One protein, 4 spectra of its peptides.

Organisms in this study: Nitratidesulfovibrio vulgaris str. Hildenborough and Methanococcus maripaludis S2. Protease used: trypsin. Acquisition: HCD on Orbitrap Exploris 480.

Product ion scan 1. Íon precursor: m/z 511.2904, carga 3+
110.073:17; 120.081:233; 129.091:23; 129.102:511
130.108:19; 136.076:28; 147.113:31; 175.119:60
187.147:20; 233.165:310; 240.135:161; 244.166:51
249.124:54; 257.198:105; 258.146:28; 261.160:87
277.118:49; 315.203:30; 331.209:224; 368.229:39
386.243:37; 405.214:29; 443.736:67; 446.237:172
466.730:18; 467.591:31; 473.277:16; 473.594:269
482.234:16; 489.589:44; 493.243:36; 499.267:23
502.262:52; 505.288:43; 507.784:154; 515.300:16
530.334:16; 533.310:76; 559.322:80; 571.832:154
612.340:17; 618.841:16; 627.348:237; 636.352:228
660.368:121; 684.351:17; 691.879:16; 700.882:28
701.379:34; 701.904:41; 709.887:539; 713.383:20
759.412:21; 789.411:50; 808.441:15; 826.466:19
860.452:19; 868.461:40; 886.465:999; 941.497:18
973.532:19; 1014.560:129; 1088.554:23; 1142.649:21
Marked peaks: 175.12 -> y1 +R, 331.21 -> y3 +GV, 446.24 -> y4 +D, 559.32 -> y5 +L, 660.37 -> y6 +T, 789.41 -> y7 +E, 886.47 -> y8 +P, 443.74 -> y8^2, 1014.56 -> y9 +K, 507.78 -> y9^2, 1142.65 -> y10 +K, 571.83 -> y10^2, 636.35 -> y11^2 +E, 709.89 -> y12^2 +F, 473.59 -> y12^3, 261.16 -> b2 +IF, 973.53 -> b8, 868.46 -> y8-H2O, 499.27 -> y9-NH3^2, 627.35 -> y11-H2O^2, 700.88 -> y12-H2O^2, 701.38 -> y12-NH3^2, 233.17 -> a2, 505.29 -> prec-H2O^3, 240.14 -> int EK-H2O, 249.12 -> int FE-CO, 257.20 -> int KK, 258.15 -> int EK, 277.12 -> int FE, 368.23 -> int EKK-H2O, 386.24 -> int EKK, 405.21 -> int FEK, 533.31 -> int FEKK, 120.08 -> imm(F)
Best match: IFEKKPETLDGVR
Reliability: 0.99
Other contenders: none close

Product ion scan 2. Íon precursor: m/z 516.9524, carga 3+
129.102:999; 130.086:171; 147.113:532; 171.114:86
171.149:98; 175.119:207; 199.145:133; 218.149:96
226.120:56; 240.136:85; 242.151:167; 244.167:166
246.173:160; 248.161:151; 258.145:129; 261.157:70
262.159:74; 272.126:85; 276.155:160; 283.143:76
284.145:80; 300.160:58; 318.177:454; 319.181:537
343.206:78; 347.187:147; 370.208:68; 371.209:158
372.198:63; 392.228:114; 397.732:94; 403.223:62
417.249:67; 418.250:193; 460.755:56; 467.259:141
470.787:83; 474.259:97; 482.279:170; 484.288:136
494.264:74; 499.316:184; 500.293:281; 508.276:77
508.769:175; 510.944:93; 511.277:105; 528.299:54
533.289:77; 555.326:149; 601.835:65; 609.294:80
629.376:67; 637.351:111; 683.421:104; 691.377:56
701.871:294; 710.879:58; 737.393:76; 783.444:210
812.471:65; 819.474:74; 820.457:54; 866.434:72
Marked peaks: 147.11 -> y1 +K, 276.16 -> y2 +E, 347.19 -> y3 +A, 494.26 -> y4 +F, 609.29 -> y5 +D, 737.39 -> y6 +K, 866.43 -> y7 +E, 533.29 -> y9^2 +AK, 484.29 -> b4, 555.33 -> b5 +A, 683.42 -> b6 +K, 812.47 -> b7 +E, 470.79 -> b8^2 +K, 528.30 -> b9^2 +D, 601.84 -> b10^2 +F, 637.35 -> b11^2 +A, 701.87 -> b12^2 +E, 129.10 -> y1-H2O, 130.09 -> y1-NH3, 258.15 -> y2-H2O, 467.26 -> b4-NH3, 397.73 -> b7-H2O^2, 510.94 -> prec-H2O^3, 511.28 -> prec-NH3^3
Best match: VRVEAKEKDFAEK
Reliability: 0.99
Other contenders: none close

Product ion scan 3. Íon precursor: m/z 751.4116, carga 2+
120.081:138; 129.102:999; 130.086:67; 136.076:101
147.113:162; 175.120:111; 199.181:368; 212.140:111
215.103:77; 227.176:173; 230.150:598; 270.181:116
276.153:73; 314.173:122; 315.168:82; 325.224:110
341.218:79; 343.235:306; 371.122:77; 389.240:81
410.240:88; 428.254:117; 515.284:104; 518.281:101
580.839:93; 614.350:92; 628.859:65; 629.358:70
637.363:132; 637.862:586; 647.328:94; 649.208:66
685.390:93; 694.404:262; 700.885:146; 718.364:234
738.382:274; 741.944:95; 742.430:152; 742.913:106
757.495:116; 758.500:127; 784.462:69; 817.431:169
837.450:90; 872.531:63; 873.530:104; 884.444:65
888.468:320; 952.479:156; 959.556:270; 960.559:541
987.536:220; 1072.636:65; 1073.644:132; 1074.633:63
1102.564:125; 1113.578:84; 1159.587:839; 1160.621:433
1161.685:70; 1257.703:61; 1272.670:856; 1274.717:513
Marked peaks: 147.11 -> y1 +K, 276.15 -> y2 +E, 389.24 -> y3 +L, 518.28 -> y4 +E, 647.33 -> y5 +E, 718.36 -> y6 +A, 817.43 -> y7 +V, 888.47 -> y8 +A, 987.54 -> y9 +V, 1102.56 -> y10 +D, 1159.59 -> y11 +G, 1272.67 -> y12 +I, 700.89 -> y13^2 +K, 230.15 -> b2 +TK, 343.24 -> b3 +I, 515.28 -> b5 +GD, 614.35 -> b6 +V, 685.39 -> b7 +A, 784.46 -> b8 +V, 428.25 -> b9^2 +A, 1113.58 -> b11 +EE, 129.10 -> y1-H2O, 130.09 -> y1-NH3, 212.14 -> b2-H2O, 325.22 -> b3-H2O, 215.10 -> int DV, 270.18 -> int VAV
Best match: TKIGDVAVAEELEK
Reliability: 0.99
Other contenders: none close
Likely co-fragmented peptide: IINSLSDKEVILR/2 at m/z 750.45, with 175.12 -> y1, 227.18 -> b2, 341.22 -> b3, 757.50 -> y6, 959.56 -> y8, 1072.64 -> y9

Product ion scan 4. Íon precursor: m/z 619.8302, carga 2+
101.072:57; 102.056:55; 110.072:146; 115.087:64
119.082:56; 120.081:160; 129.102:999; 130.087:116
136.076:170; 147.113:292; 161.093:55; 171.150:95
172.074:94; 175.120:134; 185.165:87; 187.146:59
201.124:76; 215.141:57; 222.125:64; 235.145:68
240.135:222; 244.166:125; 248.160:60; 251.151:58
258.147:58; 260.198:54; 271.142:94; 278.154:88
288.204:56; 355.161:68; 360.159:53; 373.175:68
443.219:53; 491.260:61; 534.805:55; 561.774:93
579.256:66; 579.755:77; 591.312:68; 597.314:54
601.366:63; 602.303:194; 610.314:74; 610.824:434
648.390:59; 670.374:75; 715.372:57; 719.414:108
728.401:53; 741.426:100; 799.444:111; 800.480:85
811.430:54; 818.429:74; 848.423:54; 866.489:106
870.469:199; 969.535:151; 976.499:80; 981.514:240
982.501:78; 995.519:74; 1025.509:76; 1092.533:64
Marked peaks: 147.11 -> y1 +K, 278.15 -> y2 +M, 648.39 -> y5 +EKL, 719.41 -> y6 +A, 866.49 -> y7 +F, 981.51 -> y8 +D, 491.26 -> y8^2, 258.15 -> b2 +EK, 373.18 -> b3 +D, 848.42 -> b7, 1092.53 -> b9 +LM, 129.10 -> y1-H2O, 130.09 -> y1-NH3, 240.14 -> b2-H2O, 355.16 -> b3-H2O, 102.06 -> a1, 610.82 -> prec-H2O^2, 120.08 -> imm(F)
Best match: EKDFAEKLMK
Reliability: 0.99
Other contenders: none close

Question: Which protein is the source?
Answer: Phosphoglucosamine mutase (glmM, Q6LYB4, Methanococcus maripaludis).

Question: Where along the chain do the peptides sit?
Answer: TKIGDVAVAEELEK (293-306), IFEKKPETLDGVR (386-398), VRVEAKEKDFAEK (419-431), EKDFAEKLMK (425-434).

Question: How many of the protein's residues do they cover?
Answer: They cover 43 of 447 residues (10%).